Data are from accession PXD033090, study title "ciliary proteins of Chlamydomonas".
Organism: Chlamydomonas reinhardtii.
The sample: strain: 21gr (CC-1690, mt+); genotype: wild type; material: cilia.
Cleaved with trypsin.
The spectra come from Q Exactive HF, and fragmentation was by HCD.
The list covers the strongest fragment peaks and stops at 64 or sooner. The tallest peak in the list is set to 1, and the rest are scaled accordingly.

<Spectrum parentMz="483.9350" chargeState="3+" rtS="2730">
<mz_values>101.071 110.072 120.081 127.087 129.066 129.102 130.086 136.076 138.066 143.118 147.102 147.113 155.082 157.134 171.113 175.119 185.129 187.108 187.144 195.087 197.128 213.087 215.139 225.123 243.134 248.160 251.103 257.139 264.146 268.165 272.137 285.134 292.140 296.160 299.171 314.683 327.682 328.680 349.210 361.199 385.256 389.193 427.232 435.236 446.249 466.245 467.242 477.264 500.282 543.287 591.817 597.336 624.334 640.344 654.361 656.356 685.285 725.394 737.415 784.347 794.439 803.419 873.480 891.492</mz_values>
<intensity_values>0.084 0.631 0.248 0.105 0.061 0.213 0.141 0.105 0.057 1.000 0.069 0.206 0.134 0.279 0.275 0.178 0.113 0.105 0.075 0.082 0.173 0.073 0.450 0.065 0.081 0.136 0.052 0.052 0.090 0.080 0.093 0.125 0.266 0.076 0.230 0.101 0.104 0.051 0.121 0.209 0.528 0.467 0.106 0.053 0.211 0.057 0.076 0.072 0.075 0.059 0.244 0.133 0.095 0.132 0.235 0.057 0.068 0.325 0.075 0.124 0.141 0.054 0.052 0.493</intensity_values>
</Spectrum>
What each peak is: y1 +K = 147.113 | y2 +T = 248.160 | y3 +T = 349.210 | y4 +Q = 477.264 | y5 +F = 624.334 | y6 +L = 737.415 | y7 +G = 794.439 | y8 +P = 891.492 | y8^2 = 446.249 | y10^2 +GH = 543.287 | y11^2 +P = 591.817 | y12^2 +P = 640.344 | y12^3 = 427.232 | b2 +AV = 171.113 | b3 +P = 268.165 | b7 = 656.356 | b7^2 = 328.680 | y1-18 = 129.102 | y1-17 = 130.086 | y8-18 = 873.480 | a2 = 143.118 | parent^2 = 725.394 | PG-28 internal = 127.087 | PG internal = 155.082 | GH internal = 195.087 | VP internal = 197.128 | PGH internal = 292.140 | PPGH internal = 389.193 | immonium Q = 101.071 | immonium H = 110.072 | immonium F = 120.081
ID: AVPPGHPGLFQTTK
Reliability: confident, 99%
Calculated monoisotopic mass: 1448.7776 Da | Precursor mass error: +3.8 ppm | Intensity explained: 60% | Bond coverage: 11 of 13 | Species: Chlamydomonas reinhardtii | Precursor neutral mass: 1448.783 Da | Stretches of unproven order: A1-V2, G5-H6